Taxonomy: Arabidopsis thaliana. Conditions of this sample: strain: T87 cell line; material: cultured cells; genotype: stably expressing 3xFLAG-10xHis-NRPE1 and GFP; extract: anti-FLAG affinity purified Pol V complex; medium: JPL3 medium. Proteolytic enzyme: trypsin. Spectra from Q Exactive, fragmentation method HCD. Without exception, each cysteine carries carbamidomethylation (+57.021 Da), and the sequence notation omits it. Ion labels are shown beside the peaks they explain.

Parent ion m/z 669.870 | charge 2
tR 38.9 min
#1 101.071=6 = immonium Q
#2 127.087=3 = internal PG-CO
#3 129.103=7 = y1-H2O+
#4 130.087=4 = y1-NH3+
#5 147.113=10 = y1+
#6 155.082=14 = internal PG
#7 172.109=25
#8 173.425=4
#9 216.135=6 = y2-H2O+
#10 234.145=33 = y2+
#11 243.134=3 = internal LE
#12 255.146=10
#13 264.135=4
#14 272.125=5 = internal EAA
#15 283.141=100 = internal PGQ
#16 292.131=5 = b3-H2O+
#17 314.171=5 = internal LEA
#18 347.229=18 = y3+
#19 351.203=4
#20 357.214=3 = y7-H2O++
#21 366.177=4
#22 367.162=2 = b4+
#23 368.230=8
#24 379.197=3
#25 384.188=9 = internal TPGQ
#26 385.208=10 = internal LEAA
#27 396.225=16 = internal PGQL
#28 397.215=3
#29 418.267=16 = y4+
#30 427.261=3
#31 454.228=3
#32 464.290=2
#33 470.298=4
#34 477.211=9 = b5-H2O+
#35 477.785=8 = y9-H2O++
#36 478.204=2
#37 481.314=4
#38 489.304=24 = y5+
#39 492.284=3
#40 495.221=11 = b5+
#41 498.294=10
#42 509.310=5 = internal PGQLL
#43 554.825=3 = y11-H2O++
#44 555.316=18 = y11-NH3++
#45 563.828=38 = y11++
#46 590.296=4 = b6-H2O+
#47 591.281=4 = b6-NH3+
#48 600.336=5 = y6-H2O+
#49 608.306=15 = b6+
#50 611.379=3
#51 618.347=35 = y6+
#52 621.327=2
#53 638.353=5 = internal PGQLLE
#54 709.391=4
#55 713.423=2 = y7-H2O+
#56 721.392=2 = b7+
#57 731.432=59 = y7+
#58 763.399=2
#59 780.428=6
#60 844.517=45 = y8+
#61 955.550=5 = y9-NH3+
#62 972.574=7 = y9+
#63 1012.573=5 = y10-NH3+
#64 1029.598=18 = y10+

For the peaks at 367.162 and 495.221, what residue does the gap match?
With a residue mass of 128.059, glutamine (Q) matches the gap of 128.059.

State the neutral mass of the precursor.
It is 1337.725 Da, since (m/z − 1.00728) × 2 gives that value.

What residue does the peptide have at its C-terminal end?
Lysine [K].

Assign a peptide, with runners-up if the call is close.
(pyro)-QTPGQLLEAALSK (confidence 0.99)